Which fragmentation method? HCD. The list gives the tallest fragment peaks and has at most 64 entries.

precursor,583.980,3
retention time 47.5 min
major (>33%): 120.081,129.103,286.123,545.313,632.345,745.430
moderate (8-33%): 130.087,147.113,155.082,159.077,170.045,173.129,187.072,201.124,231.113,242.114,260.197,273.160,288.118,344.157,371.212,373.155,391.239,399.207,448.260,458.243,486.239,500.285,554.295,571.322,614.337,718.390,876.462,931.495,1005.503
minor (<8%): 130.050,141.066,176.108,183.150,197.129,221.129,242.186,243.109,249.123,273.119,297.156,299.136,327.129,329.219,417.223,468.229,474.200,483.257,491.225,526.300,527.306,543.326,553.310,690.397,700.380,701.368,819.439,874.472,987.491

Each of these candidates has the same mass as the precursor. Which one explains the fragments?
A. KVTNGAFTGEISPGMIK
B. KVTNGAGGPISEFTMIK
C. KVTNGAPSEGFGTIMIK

A

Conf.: 0.99
Identified fragments: 632.345 = y6 | 545.313 = y5 | 120.081 = imm(F) | 129.103 = y1-H2O | 745.430 = y7 | 286.123 = internal PGM | 571.322 = b6 | 260.197 = y2 | 448.260 = y4 | 718.390 = b7 | 187.072 = internal GE | 931.495 = y9 | 399.207 = internal PGMI | 159.077 = internal TG | 1005.503 = b10 | 147.113 = y1 | 155.082 = internal PG | 373.155 = internal SPGM | 554.295 = b6-NH3 | 288.118 = internal TGE | 201.124 = internal VT | 242.114 = internal SPG | 876.462 = b9 | 173.129 = internal VT-CO | 344.157 = internal TNGA | 130.087 = y1-NH3 | 614.337 = y6-H2O | 500.285 = b5 | 273.160 = y5^2+ | 391.239 = y3 | 231.113 = internal FT-H2O | 874.472 = y8 | 141.066 = internal TG-H2O | 249.123 = internal FT | 243.109 = internal NGA | 987.491 = b10-H2O | 701.368 = b7-NH3 | 819.439 = b8 | 221.129 = internal FT-CO | 483.257 = b5-NH3 | 273.119 = internal TNG | 700.380 = b7-H2O | 543.326 = a6 | 553.310 = b6-H2O | 690.397 = a7 | 242.186 = y2-H2O | 329.219 = b3